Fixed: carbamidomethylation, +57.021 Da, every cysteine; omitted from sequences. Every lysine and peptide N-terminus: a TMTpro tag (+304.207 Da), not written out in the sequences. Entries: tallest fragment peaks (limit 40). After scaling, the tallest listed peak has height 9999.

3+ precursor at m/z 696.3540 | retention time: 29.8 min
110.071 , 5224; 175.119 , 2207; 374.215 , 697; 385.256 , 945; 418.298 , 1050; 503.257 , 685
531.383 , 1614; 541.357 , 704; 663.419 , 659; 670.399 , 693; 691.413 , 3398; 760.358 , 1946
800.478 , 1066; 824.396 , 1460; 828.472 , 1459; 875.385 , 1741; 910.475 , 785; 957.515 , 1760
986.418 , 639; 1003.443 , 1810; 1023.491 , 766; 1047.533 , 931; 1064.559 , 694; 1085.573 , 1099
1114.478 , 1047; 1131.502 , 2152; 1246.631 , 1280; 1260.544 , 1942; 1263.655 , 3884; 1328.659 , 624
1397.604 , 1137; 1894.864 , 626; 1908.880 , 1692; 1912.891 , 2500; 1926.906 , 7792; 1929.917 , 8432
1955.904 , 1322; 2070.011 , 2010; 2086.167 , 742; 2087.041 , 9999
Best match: CMIDQAHQEERPIR
Estimated confidence: 90%
Calculated mass: 2086.0373 Da
Mass error: +1.4 ppm
Matched intensity: 36%
Source protein: Eukaryotic translation initiation factor 3 subunit K (Eif3k, A0A8I6AIB7)
Location: 87-100
Protein's organism: Rattus norvegicus
Precursor neutral mass: 2086.040 Da
Order not shown by the fragments: C1-D4, Q5-A6, H7-E9, P12-I13
Labelled peaks: precursor 2087.04, imm H 110.07, y10 1263.66, y1 175.12, b4 824.40, y10-NH3 1246.63, y3 385.26, y8-NH3 1047.53, y7-NH3 910.48, b6 1023.49, y4 541.36, y8 1064.56, y5 670.40
Apparently also in the isolation window: ILCHEQQDQEEAQR, 3+, precursor 696.67. Ions: y3 374.22, y4 503.26, b2 531.38, b3 691.41, y6 760.36, b4 828.47, y7 875.39, b5 957.52, y8 1003.44, b6 1085.57, y9 1131.50, y10 1260.54, b8 1328.66, y11 1397.60

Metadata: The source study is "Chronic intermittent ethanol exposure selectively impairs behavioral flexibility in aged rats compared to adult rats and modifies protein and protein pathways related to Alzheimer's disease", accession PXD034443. This sample is of Rattus norvegicus origin. Cleaved with trypsin. The spectra were recorded on Q Exactive HF.